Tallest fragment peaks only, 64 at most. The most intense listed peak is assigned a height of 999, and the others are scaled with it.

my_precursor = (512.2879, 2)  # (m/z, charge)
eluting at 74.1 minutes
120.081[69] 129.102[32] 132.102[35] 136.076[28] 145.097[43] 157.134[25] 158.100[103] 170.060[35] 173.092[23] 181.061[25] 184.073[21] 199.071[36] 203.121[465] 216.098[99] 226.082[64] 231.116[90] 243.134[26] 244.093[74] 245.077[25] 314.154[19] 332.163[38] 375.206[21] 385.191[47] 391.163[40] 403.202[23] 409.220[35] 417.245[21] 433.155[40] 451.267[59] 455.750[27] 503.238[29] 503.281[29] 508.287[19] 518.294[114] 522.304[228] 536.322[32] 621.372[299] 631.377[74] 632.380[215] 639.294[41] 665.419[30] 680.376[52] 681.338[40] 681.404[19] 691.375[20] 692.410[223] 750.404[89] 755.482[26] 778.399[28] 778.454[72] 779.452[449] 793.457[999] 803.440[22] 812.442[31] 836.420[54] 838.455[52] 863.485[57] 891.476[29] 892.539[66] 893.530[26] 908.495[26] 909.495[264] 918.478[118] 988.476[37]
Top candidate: MVTAVAYRL [0.99]
Modifications: none
Molecular formula: C46H78N12O12S
Theoretical neutral mass: 1022.5583 Da
Explained intensity: 48%
Bonds covered: 6 of 8
Assignments: 793.46 y(7), 203.12 a(2), 621.37 y(5), 522.30 y(4), 692.41 y(6), 231.12 b(2), 451.27 y(3), 385.19 b(4)-H2O, 145.10 internal TA-CO, 332.16 b(3), 132.10 y(1), 503.28 prec-H2O++, 136.08 immonium Y, 403.20 b(4), 173.09 internal TA, 375.21 a(4), 314.15 b(3)-H2O
Probably mixed in: NEFLTREL (2+), giving 244.09 b(2), 391.16 b(3), 417.25 y(3), 518.29 y(4), 631.38 y(5)

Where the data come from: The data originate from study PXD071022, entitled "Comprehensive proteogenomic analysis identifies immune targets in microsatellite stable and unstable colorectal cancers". The biological material was derived from Homo sapiens. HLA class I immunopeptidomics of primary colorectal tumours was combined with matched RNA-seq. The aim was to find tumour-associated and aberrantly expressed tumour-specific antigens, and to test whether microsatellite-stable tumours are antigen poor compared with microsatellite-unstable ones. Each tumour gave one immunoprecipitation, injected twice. Experimental condition: material: primary tumor tissue (rectum); clinical group: rectum adenocarcinoma; extract: HLA class I peptides (W6/32 immunoprecipitation). Enzyme: none (no digestion step). The mass spectrometer was Orbitrap Ascend.